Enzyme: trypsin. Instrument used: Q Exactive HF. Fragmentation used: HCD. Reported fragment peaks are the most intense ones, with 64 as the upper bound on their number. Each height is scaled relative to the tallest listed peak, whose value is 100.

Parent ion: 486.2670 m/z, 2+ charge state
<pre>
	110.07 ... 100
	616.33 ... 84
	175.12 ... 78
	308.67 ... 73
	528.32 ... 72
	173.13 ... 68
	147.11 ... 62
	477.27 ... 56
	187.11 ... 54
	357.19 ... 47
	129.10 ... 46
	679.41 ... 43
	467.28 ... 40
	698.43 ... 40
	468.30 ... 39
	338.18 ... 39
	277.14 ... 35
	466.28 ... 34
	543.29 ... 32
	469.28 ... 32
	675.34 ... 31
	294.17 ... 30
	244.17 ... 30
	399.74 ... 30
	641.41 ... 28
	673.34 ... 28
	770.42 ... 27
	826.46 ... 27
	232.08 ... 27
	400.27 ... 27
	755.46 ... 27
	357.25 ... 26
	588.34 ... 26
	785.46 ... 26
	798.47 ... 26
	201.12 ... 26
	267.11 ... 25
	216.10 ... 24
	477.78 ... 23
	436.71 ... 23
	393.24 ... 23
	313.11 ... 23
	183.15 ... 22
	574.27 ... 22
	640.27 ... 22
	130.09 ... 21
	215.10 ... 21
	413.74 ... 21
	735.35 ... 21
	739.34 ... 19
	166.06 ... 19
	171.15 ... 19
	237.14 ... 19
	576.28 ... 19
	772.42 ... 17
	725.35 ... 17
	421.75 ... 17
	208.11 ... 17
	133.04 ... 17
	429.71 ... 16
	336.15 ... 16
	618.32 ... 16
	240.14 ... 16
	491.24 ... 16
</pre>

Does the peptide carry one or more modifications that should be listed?
No, nothing to report.

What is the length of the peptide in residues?
9 residues.

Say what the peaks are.
129.10 -> y1-H2O | 130.09 -> y1-NH3 | 147.11 -> y1 | 244.17 -> y2 | 313.11 -> b4-H2O | 393.24 -> y7^2 | 421.75 -> y8^2 | 477.27 -> prec-H2O^2 | 528.32 -> y4 | 641.41 -> y5 | 698.43 -> y6 | 785.46 -> y7

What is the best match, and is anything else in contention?
#1 EGSGLQRPK	99%

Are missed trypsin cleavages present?
No missed sites.